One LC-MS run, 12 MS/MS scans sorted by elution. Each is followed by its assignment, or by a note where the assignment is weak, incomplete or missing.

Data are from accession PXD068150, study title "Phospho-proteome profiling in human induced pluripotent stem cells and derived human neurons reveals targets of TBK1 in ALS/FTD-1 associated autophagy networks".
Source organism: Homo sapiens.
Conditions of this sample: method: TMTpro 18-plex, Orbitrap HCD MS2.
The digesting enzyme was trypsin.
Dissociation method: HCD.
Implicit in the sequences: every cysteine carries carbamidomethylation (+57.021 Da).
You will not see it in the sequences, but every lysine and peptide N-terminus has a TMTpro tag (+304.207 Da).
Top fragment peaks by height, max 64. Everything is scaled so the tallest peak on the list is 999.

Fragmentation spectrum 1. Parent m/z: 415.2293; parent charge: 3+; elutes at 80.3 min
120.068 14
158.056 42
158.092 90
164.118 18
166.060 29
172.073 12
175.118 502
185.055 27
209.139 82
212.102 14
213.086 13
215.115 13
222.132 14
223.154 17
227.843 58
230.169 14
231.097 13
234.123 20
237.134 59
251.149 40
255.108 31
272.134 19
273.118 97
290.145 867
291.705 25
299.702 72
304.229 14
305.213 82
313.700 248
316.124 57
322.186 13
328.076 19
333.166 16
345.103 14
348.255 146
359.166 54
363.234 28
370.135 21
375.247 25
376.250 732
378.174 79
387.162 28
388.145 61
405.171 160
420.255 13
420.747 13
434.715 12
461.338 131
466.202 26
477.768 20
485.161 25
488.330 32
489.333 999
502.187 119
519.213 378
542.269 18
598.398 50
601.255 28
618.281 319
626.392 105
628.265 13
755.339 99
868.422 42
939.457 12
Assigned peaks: y1-NH3 158.092, y1 175.118, int HV-CO 209.139, int LH-CO 223.154, int HV 237.134, int LH 251.149, y2-H2O 272.134, y2-NH3 273.118, y2 290.145, tag ion 305.213, b3²⁺ 313.700, int NN[Deamidated]D 345.103, a1 348.255, b4²⁺ 363.234, b1 376.250, y6²⁺ 378.174, y3-H2O 387.162, y3-NH3 388.145, y3 405.171, b5²⁺ 420.255, y7²⁺ 434.715, a2 461.338, int HVNN[Deamidated] 466.202, b6²⁺ 477.768, b2 489.333, y4-NH3 502.187, y4 519.213, a3 598.398, y5-NH3 601.255, y5 618.281, b3 626.392, y6 755.339, y7 868.422
ID: ALHVNN[Deamidated]DR (99%)
Molecular formula: C46[13C]7H87N15[15N]2O17
Residues whose order the peaks leave open: none

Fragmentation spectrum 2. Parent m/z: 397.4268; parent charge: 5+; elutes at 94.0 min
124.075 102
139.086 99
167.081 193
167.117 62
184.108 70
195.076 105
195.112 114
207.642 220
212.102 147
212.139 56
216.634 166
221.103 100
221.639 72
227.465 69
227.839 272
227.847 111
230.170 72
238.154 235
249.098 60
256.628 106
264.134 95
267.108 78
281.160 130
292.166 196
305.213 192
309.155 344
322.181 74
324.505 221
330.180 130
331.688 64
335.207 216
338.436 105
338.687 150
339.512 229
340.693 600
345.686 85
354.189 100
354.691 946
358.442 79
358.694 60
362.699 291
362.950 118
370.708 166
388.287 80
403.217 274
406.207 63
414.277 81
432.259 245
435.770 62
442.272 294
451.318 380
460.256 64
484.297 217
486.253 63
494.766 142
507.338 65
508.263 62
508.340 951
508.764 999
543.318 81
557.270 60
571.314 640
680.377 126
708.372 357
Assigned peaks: int S[Dehydrated]P-CO 139.086, int S[Dehydrated]P 167.081, int PP-CO 167.117, int PN-CO 184.108, int PP 195.112, int PN 212.102, b1²⁺ 221.639, int EH-H2O 249.098, int EH 267.108, tag ion 305.213, int PPN 309.155, b6³⁺ 339.512, b3-H2O²⁺ 345.686, b3²⁺ 354.691, b4²⁺ 403.217, int PPNP 406.207, a1 414.277, y6²⁺ 435.770, b1 442.272, y1 451.318, int PPVS[Dehydrated]P 460.256, y7²⁺ 484.297, y2 508.340, b6²⁺ 508.764, a2 543.318, b2 571.314, a3 680.377, b3 708.372
ID: HEHPPNPPVS[Dehydrated]PGK (85%) or another sequence or form (15%)
Molecular formula: C78[13C]14H141N21[15N]4O23
Residues whose order the peaks leave open: P5-N6, P8-P11

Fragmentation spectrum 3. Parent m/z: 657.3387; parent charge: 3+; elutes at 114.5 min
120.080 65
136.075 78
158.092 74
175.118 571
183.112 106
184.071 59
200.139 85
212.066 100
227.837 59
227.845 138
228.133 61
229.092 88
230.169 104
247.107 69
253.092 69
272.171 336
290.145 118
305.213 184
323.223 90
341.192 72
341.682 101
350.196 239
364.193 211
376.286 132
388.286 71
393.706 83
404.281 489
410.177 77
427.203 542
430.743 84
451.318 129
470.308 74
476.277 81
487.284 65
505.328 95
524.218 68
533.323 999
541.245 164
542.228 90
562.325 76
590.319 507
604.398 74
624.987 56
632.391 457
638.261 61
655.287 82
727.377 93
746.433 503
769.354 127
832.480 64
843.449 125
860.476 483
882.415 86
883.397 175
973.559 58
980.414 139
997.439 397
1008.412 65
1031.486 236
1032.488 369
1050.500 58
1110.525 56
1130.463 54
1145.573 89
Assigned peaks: y1-NH3 158.092, y1 175.118, int NL-CO 200.139, int NL 228.133, int NN 229.092, int HD 253.092, y2 290.145, tag ion 305.213, a1 376.286, b1 404.281, y3-NH3 410.177, y3 427.203, a2 505.328, y4-NH3 524.218, b2 533.323, y4 541.245, a3 604.398, b3 632.391, y5-H2O 638.261, b4 746.433, y6 769.354, a5 832.480, b5-NH3 843.449, b5 860.476, y7 883.397, b6 973.559, y8-NH3 980.414, y8 997.439, y9 1110.525
ID: VEVNNLNNLN[Deamidated]NHDR (25%) or VEVNNLNN[Deamidated]LNNHDR (20%) or VEVNNLNNLNN[Deamidated]HDR (5%) or another sequence or form (50%)

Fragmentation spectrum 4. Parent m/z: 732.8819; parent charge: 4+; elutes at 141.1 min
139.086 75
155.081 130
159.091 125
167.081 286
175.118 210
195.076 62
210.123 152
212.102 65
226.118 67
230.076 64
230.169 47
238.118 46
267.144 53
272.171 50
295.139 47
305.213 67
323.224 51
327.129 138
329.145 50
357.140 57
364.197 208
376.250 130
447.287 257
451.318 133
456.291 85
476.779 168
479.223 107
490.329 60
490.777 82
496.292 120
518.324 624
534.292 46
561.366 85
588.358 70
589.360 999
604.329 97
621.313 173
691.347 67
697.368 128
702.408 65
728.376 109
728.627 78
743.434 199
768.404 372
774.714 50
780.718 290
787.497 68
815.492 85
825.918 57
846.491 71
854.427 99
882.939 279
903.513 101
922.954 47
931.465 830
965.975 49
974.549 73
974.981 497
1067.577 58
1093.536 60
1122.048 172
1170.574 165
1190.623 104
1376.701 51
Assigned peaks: int S[Dehydrated]P-CO 139.086, int PG 155.081, Imm-W 159.091, int S[Dehydrated]P 167.081, y1 175.118, int PGG 212.102, int APG 226.118, int GGD 230.076, int AS[Dehydrated]P 238.118, int PGAS[Dehydrated] 295.139, tag ion 305.213, int PGGD 327.129, b1 376.250, b2 447.287, y4 456.291, int PGAS[Dehydrated]PS 479.223, a3 490.329, y10²⁺ 496.292, b3 518.324, a4 561.366, b4 589.360, y12²⁺ 604.329, y19³⁺ 621.313, y13²⁺ 697.368, p-H2O⁴⁺ 728.376, p-NH3⁴⁺ 728.627, b6 743.434, y15²⁺ 768.404, y25³⁺ 780.718, y16²⁺ 825.918, y8-NH3 846.491, y17²⁺ 854.427, y18²⁺ 882.939, y9-NH3 903.513, y19-NH3²⁺ 922.954, y19²⁺ 931.465, y20-H2O²⁺ 965.975, y10-NH3 974.549, y20²⁺ 974.981, b10 1067.577, y23²⁺ 1093.536, y24²⁺ 1122.048, y25²⁺ 1170.574, y12-NH3 1190.623, y13-NH3 1376.701
ID: AAAAPGAS[Dehydrated]PSPGGDAAWSEAGPGPRPLAR (55%) or AAAAPGASPS[Dehydrated]PGGDAAWSEAGPGPRPLAR (30%) or another sequence or form (15%)

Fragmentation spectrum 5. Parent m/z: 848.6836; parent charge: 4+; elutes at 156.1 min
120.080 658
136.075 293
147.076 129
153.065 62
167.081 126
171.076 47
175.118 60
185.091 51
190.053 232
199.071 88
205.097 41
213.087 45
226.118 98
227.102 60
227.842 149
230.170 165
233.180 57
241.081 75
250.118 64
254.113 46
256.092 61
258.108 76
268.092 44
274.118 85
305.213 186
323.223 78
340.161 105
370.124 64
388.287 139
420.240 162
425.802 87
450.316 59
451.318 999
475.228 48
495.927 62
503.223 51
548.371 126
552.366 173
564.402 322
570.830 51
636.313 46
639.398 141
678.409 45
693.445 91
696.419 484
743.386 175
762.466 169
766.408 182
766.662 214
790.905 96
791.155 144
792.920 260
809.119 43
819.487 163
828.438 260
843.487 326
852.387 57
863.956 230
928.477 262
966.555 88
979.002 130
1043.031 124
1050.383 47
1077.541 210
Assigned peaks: Imm-F 120.080, int PS-H2O 167.081, int PS 185.091, int FG 205.097, tag ion 305.213, b1 420.240, y1 451.318, y2 552.366, y8²⁺ 570.830, b3 636.313, y3 639.398, y4-H2O 678.409, y4 696.419, b8²⁺ 743.386, b9²⁺ 792.920, b10²⁺ 828.438, y5 843.487, b5 852.387, b11²⁺ 863.956, b12²⁺ 928.477, b13²⁺ 979.002, b14²⁺ 1043.031, b15-H3PO4²⁺ 1077.541
ID: N[Deamidated]SESESNKVAAETQS[Phospho]PSLFGSTK (90%)
Molecular formula: C123[13C]21H235N30[15N]6O54P
Residues whose order the peaks leave open: S2-E3, S4-E5, S6-K8, P16-L18

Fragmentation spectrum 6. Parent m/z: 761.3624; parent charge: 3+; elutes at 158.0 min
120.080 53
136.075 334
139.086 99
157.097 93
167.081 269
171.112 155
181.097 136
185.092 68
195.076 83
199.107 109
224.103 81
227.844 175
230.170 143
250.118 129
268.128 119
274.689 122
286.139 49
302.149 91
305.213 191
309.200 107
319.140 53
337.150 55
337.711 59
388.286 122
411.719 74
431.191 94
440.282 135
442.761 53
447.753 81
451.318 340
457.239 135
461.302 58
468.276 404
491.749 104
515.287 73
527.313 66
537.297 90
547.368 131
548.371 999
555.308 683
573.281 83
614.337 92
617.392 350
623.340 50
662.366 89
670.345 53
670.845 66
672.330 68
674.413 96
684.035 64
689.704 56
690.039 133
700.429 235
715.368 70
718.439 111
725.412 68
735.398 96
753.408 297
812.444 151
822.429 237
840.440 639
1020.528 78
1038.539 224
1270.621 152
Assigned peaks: Imm-Y 136.075, int SP-CO 157.097, int SP-H2O 167.081, int PT-CO 171.112, int PT-H2O 181.097, int SP 185.092, int PT 199.107, int SPT-H2O 268.128, y2²⁺ 274.689, int SPT 286.139, tag ion 305.213, y3-H3PO4²⁺ 309.200, a1 440.282, y1 451.318, y5²⁺ 457.239, b1 468.276, y6-H3PO4²⁺ 491.749, a2 527.313, b2-H2O 537.297, y2 548.371, b2 555.308, y7-H3PO4²⁺ 573.281, y3-H3PO4 617.392, y9-H3PO4²⁺ 672.330, y3 715.368, y4-H3PO4 718.439, a4 725.412, b4-H2O 735.398, b4 753.408, a5 812.444, b5-H2O 822.429, b5 840.440, b7-H2O 1020.528, b7 1038.539, b9-H3PO4 1270.621
ID: YSPTSPTYS[Phospho]PTS[Phospho]PK isolated at M+1 (99%)
Molecular formula: C84[13C]14H153N17[15N]4O36P2
Residues whose order the peaks leave open: P3-T4, P6-T7, Y8-S9, P10-T11

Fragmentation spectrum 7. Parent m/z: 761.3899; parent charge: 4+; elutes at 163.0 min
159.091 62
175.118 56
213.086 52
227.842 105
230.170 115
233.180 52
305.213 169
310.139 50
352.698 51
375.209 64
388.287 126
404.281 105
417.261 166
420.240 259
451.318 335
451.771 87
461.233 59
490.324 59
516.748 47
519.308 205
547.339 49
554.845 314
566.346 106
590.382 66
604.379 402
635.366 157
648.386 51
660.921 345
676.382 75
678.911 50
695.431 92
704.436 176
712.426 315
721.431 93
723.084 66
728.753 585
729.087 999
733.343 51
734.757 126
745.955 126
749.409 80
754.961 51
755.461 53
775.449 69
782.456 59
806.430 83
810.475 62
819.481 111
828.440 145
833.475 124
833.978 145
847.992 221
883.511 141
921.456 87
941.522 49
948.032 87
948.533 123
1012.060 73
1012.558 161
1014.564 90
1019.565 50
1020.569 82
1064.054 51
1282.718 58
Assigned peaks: tag ion 305.213, y4-H3PO4²⁺ 375.209, y1 451.318, y6-H3PO4²⁺ 461.233, b3²⁺ 490.324, b4²⁺ 554.845, y2 566.346, b5²⁺ 604.379, y3-H3PO4 635.366, b6²⁺ 660.921, b7-H2O²⁺ 695.431, b7²⁺ 704.436, y3 733.343, b8-H2O²⁺ 745.955, y4-H3PO4 749.409, b8²⁺ 754.961, b8²⁺ M+1 755.461, y5-H3PO4 806.430, b9-H2O²⁺ 810.475, b9²⁺ 819.481, b10²⁺ 847.992, b11²⁺ 883.511, y6-H3PO4 921.456, b12²⁺ 948.032, b12²⁺ M+1 948.533, b13²⁺ 1012.558
ID: KLEEVLSTEGAEEN[Deamidated]GNS[Phospho]DK (90%)
Molecular formula: C107[13C]21H212N25[15N]6O50P
Residues whose order the peaks leave open: K1-E3, N14-N16

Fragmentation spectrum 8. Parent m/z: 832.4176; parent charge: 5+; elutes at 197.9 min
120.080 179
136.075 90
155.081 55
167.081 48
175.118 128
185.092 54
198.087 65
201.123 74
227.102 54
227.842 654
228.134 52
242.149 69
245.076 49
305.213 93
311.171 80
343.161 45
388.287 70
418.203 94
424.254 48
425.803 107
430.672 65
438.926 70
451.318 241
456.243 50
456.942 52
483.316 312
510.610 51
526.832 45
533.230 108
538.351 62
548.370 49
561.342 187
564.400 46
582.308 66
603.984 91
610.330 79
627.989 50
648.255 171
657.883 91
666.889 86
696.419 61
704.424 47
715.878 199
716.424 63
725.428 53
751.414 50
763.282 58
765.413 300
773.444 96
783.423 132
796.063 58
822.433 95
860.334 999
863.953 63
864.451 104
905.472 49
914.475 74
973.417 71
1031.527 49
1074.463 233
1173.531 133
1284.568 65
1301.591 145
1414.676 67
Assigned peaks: int SP-H2O 167.081, y1 175.118, int SP 185.092, int VT 201.123, int LN 228.134, int IQ 242.149, int ED 245.076, tag ion 305.213, int PNV 311.171, int DLN 343.161, y3 418.203, b2²⁺ 425.803, y7²⁺ 430.672, int DLNI 456.243, b3²⁺ 483.316, y4 533.230, b5-H3PO4²⁺ 561.342, b5²⁺ 610.330, y5 648.255, b7-H3PO4²⁺ 666.889, b7²⁺ 715.878, b8-H3PO4²⁺ 716.424, y6 763.282, b8²⁺ 765.413, b9-H3PO4²⁺ 773.444, b9²⁺ 822.433, y7 860.334, b10-H2O²⁺ 863.953, b10-NH3²⁺ 864.451, b11-H2O²⁺ 914.475, y8 973.417, y9 1074.463, y10 1173.531, y11-NH3 1284.568, y11 1301.591, y12 1414.676
ID: KIN[Deamidated]S[Phospho]SPNVNTTASGVEDLNIIQVTIPDDDNER (90%)
Molecular formula: C160[13C]14H288N43[15N]4O67P
Residues whose order the peaks leave open: K1-I2, S4-S5, P6-N7, T10-I20, N30-E31

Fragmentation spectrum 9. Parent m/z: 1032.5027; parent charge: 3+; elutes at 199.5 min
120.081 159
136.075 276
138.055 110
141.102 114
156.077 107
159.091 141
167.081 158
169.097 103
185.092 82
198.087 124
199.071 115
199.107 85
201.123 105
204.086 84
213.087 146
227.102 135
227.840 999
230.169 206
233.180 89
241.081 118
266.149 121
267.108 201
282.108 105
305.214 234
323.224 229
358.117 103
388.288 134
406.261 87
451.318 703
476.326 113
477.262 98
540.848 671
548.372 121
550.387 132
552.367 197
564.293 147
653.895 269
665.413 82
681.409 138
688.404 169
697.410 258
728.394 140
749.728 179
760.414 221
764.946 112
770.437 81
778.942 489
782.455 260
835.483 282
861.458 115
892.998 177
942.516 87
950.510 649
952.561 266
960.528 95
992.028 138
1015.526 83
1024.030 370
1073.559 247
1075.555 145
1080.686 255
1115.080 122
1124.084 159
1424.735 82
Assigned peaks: Imm-Y 136.075, tag ion 305.214, b1 406.261, b3²⁺ 476.326, b4²⁺ 540.848, b6²⁺ 653.895, b7-H2O²⁺ 688.404, b7²⁺ 697.410, b8²⁺ 778.942, b9²⁺ 835.483, b10²⁺ 892.998, b11²⁺ 950.510, b12²⁺ 1024.030, b13²⁺ 1073.559, b4 1080.686, b14-H2O²⁺ 1115.080, b14²⁺ 1124.084
ID: TKLEPESYLDDM[Oxidation]VTCSQIVY[Phospho] (95%)
Molecular formula: C120[13C]14H214N25[15N]4O47PS2
Residues whose order the peaks leave open: K2-L3, P5-E6, C15-Y20

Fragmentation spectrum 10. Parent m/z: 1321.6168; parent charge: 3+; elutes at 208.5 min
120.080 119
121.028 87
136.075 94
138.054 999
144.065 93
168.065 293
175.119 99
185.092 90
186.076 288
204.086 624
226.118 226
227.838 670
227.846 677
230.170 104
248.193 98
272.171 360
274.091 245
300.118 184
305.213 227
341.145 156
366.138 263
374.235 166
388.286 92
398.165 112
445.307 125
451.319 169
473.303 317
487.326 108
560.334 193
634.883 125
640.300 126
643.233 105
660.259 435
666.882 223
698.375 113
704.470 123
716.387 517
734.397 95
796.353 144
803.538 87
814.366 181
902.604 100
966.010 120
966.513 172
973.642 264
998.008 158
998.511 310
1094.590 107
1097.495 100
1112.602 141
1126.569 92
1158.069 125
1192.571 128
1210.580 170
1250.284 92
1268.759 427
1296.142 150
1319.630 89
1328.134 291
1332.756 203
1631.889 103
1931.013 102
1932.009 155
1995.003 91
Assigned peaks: Imm-F 120.080, Imm-Y 136.075, y1 175.119, y2 272.171, int DPS 300.118, tag ion 305.213, int PQD 341.145, int PQDG 398.165, b2-H3PO4 473.303, y6²⁺ 487.326, b3-H3PO4 560.334, y9-CH4SO²⁺ 634.883, b3-H2O 640.300, int PQDGFD 660.259, y9²⁺ 666.882, y3 704.470, y4 803.538, b5-H3PO4 814.366, y5 902.604, y15-CH4SO²⁺ 966.010, y15-CH4SO²⁺ M+1 966.513, y6 973.642, y15²⁺ 998.008, y15²⁺ M+1 998.511, b7-H3PO4 1097.495, b8-H3PO4 1210.580, y9-CH4SO 1268.759, y9 1332.756, y12-CH4SO 1631.889, y15-CH4SO 1931.013, y15-CH4SO M+1 1932.009, y15 1995.003
ID: S[Phospho]VSSS[Phospho]PWLPQDGFDPSDYAEPM[Oxidation]DAVVKPR isolated at M+1 (65%) or S[Phospho]VSS[Phospho]SPWLPQDGFDPSDYAEPM[Oxidation]DAVVKPR isolated at M+1 (20%) or another sequence or form (15%)

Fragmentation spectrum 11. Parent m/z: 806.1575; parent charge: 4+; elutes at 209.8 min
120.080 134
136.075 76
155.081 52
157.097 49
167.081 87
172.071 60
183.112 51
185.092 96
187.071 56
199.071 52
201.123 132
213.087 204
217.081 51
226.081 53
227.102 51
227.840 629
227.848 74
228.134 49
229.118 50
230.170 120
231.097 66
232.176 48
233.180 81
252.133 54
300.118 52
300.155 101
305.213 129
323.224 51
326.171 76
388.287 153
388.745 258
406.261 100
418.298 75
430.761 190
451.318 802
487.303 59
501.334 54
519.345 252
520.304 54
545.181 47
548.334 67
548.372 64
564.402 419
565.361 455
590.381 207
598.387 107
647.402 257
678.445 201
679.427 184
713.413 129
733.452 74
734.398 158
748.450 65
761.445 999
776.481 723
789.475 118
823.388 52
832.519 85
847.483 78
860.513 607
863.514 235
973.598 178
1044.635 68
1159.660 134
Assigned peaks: int SP-CO 157.097, int SP-H2O 167.081, int GN 172.071, int LS-H2O 183.112, int SP 185.092, int AD 187.071, int SE-H2O 199.071, int LS 201.123, int PD 213.087, int SE 217.081, int NL 228.134, int DL 229.118, int SPD 300.118, int IAD 300.155, tag ion 305.213, int PDI 326.171, y4²⁺ 388.745, b1 406.261, y1 451.318, b2-H2O 501.334, b2 519.345, y2 564.402, b3 590.381, b4 647.402, y3 679.427, a5 733.452, b5 761.445, y4 776.481, a6 832.519, b6 860.513, y5 863.514, b7 973.598, b8 1044.635, b9 1159.660
ID: TLAGNVIADLS[Phospho]DSSADSENLSPDIK isolated at M+1 (30%) or TLAGNVIADLSDS[Phospho]SADSENLSPDIK isolated at M+1 (25%) or TLAGNVIADLSDSS[Phospho]ADSENLSPDIK isolated at M+1 (25%) or TLAGNVIADLSDSSADS[Phospho]ENLSPDIK isolated at M+1 (20%)

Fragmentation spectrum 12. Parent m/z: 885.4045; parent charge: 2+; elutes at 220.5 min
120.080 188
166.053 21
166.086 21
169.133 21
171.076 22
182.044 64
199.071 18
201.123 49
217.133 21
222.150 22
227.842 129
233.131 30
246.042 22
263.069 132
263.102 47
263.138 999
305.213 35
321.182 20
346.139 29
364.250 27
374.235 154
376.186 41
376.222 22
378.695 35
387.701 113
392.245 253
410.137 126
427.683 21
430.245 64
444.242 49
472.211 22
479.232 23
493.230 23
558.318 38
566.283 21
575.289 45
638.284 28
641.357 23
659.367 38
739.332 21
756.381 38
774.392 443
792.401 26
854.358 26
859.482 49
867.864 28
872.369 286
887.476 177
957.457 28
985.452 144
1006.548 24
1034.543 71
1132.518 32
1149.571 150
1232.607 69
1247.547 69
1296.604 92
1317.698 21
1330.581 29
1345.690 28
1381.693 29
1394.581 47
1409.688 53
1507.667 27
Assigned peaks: Imm-F 120.080, y1 166.086, int DM[Oxidation] 263.069, int FD 263.102, y2 263.138, tag ion 305.213, int DIF 376.186, y3 376.222, int FDM[Oxidation] 410.137, b1 472.211, b3-H3PO4 558.318, y5 638.284, b4-H3PO4 659.367, b4-H2O 739.332, b5-H3PO4 774.392, b5-H2O 854.358, b5 872.369, b6-H3PO4 887.476, a6 957.457, b6 985.452, b7-H3PO4 1034.543, b7 1132.518, b8-H3PO4 1149.571, b8 1247.547, b9-H3PO4 1296.604, b9-CH4SO 1330.581, b9 1394.581, b10-H3PO4 1409.688, b10 1507.667
ID: S[Phospho]PSTDIFDM[Oxidation]IPF (85%) or SPS[Phospho]TDIFDM[Oxidation]IPF (10%)
Molecular formula: C71[13C]7H118N13[15N]2O27PS
Residues whose order the peaks leave open: P2-D5